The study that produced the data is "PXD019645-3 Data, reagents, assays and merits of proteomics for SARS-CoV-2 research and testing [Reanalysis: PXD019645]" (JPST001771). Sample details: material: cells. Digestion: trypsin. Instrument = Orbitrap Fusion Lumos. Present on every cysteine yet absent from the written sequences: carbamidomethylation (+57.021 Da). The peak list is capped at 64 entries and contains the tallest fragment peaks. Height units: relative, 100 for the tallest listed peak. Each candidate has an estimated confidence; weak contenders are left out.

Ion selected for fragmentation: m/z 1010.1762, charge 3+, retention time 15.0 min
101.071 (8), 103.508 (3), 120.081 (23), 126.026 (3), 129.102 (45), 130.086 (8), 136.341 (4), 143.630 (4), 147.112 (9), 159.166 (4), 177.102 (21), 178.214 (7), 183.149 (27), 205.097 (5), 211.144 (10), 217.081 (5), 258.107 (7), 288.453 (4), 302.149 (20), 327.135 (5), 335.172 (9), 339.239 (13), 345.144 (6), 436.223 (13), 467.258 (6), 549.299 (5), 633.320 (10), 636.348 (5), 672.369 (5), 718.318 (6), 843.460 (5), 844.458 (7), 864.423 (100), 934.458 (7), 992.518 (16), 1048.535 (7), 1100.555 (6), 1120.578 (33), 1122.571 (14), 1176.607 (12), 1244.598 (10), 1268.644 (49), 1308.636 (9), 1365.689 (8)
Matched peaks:
147.112,y1
335.172,y3
436.223,y4
549.299,y5
636.348,y6
864.423,y8
992.518,y9
1120.578,y11
205.097,b2
302.149,b3
672.369,b6
934.458,b8
1176.607,b10
129.102,y1-H2O
130.086,y1-NH3
1122.571,b20-H2O^2
177.102,a2
183.149,internal PI-CO
211.144,internal PI
217.081,internal SE
258.107,internal EQ
339.239,internal PIK
101.071,immonium Q
120.081,immonium F
Proposed sequence: GFPIKEDFLEQSEQLFGAKPMSLTGMK (99%)
Modifications: none
Elemental formula: C137H214N32O41S2
Matched intensity: 72%
Residues the ladder does not order: G1-F2, I4-E6, D7-F8, L9-E10, Q11-F16, G17-A18, P20-M21, G25-M26